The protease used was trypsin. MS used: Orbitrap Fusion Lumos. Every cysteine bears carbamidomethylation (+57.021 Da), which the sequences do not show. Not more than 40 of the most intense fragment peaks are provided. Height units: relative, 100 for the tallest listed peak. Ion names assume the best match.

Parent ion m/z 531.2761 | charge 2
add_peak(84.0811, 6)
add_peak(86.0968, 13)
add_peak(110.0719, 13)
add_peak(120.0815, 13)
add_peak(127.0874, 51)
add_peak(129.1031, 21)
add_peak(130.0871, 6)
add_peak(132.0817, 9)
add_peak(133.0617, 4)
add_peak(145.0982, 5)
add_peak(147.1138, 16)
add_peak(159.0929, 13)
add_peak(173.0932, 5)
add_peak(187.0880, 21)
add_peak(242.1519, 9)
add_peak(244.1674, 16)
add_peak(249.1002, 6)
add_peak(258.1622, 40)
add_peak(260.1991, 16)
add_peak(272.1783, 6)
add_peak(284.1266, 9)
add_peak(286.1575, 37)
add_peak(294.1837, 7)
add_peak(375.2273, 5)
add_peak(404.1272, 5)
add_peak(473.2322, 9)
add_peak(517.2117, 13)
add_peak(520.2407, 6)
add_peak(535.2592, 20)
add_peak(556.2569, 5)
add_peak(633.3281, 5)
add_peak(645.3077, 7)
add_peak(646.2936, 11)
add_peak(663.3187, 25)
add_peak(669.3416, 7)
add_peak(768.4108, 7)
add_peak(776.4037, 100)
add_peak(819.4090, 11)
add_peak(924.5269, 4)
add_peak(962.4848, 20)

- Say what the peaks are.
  {"147.1138": "y1", "260.1991": "y2", "375.2273": "y3", "535.2592": "y4", "663.3187": "y5", "776.4037": "y6", "962.4848": "y7", "286.1575": "b2", "129.1031": "y1-18", "130.0871": "y1-17", "645.3077": "y5-18", "646.2936": "y5-17", "473.2322": "y7-17^2", "258.1622": "a2", "242.1519": "LQ internal", "404.1272": "QCD internal", "517.2117": "LQCD internal", "84.0811": "K-17 immonium", "86.0968": "L/I immonium", "159.0929": "W immonium"}

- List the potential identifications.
  VWLQCDIK [secure, 99%]

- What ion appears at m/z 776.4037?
  m/z 776.4037 is due to y6, that is, the last 6 residues (LQCDIK), charge 1+.

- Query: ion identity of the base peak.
  The ion at m/z 776.4037 is y6, corresponding to the last 6 residues (LQCDIK), charge 1+.

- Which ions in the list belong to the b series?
  b2.